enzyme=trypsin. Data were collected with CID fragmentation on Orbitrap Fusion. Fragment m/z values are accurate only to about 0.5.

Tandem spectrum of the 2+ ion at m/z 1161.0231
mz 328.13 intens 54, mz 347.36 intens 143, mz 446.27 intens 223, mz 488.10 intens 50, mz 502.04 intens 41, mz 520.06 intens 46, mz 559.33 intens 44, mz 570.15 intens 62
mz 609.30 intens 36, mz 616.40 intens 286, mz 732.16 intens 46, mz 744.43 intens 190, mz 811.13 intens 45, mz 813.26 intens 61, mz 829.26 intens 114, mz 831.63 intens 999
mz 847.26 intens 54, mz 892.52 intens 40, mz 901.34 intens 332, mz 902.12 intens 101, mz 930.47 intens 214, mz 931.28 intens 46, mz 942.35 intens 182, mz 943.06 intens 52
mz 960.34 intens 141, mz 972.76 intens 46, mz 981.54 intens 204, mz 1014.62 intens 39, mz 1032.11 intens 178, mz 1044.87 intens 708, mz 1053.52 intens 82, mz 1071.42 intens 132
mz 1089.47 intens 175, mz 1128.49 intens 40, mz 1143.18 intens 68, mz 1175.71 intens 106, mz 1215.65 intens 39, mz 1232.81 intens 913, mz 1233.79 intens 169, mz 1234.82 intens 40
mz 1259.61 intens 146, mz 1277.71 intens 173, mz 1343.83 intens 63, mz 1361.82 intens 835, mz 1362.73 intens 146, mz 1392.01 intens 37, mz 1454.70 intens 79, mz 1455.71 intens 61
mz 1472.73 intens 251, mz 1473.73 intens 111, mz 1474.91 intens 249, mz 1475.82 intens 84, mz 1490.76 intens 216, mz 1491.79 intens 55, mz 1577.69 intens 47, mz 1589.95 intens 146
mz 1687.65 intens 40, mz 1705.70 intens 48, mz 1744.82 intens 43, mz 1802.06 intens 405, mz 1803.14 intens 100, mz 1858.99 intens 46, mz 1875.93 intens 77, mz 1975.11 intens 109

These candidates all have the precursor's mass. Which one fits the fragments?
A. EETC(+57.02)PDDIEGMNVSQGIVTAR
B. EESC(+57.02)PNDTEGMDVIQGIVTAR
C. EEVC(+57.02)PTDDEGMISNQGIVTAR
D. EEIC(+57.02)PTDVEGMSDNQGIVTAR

Answer: A
Tally of matched b and y ions: 28 for A, 12 for B, 13 for C and 11 for D.

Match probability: 99%
Peak labels:
mz,ion
347.36,y3+
446.27,y4+
559.33,y5+
616.40,y6+
744.43,y7+
831.63,y8+
930.47,y9+
1044.87,y10+
1175.71,y11+
1232.81,y12+
1361.82,y13+
1474.91,y14+
1589.95,y15+
1802.06,y17+
901.34,y17++
981.54,y18++
1032.11,y19++
520.06,b4+
732.16,b6+
847.26,b7+
960.34,b8+
1089.47,b9+
1277.71,b11+
1490.76,b13+
1577.69,b14+
1705.70,b15+
1875.93,b17+
1975.11,b18+
1215.65,y12-NH3+
1343.83,y13-H2O+
972.76,y18-H2O++
829.26,b7-H2O+
942.35,b8-H2O+
1071.42,b9-H2O+
1128.49,b10-H2O+
1259.61,b11-H2O+
1472.73,b13-H2O+
1744.82,b16-H2O+
1858.99,b17-NH3+
931.28,y9+ isotope
1233.79,y12+ isotope
1362.73,y13+ isotope
1475.82,y14+ isotope
1491.79,b13+ isotope
1803.14,y17+ isotope